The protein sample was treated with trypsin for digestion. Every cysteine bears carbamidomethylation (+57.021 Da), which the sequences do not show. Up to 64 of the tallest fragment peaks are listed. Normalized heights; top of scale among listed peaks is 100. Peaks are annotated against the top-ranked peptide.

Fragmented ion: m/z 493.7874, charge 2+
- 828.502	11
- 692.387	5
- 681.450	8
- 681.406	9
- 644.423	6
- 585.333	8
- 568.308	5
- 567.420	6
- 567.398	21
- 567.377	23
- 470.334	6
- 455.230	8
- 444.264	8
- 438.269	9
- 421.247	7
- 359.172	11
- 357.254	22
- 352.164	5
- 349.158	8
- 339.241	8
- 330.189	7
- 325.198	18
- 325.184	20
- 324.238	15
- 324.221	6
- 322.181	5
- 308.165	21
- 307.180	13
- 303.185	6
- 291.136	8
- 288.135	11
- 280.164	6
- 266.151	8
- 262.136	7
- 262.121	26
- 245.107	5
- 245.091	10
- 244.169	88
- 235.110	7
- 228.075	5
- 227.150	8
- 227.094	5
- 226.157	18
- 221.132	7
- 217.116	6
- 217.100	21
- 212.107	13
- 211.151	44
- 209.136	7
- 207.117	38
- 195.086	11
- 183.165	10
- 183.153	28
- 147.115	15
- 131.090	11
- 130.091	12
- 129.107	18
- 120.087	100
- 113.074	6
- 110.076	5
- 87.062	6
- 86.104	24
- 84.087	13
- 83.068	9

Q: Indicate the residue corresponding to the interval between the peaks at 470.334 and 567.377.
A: It works out to 97.043, which fits proline (P) (residue mass 97.053).

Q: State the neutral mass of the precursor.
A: 985.560 Da. Working: subtract the proton mass 1.00728 from the m/z, then multiply by 2.

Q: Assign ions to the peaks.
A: 147.115 is y1 +K | 244.169 is y2 +P | 357.254 is y3 +L | 470.334 is y4 +L | 567.377 is y5 +P | 681.450 is y6 +N | 828.502 is y7 +F | 129.107 is y1-H2O | 130.091 is y1-NH3 | 226.157 is y2-H2O | 227.150 is y2-NH3 | 339.241 is y3-H2O | 288.135 is b3-H2O | 349.158 is SFN internal | 359.172 is FNP internal | 438.269 is NPLL internal

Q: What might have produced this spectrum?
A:
#1 ASFNPLLPK: 0.99

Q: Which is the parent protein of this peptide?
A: 6-phosphogluconolactonase (pgl, A0A496H6H8, Helicobacter pylori), residues 97 to 105.

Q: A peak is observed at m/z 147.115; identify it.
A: Identity of m/z 147.115: y1 - the last residue (K), charge 1+.

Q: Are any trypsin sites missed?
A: Zero missed sites.

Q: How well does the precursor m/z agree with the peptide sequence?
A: The error is +0.6 ppm, given a calculated m/z of 493.7871.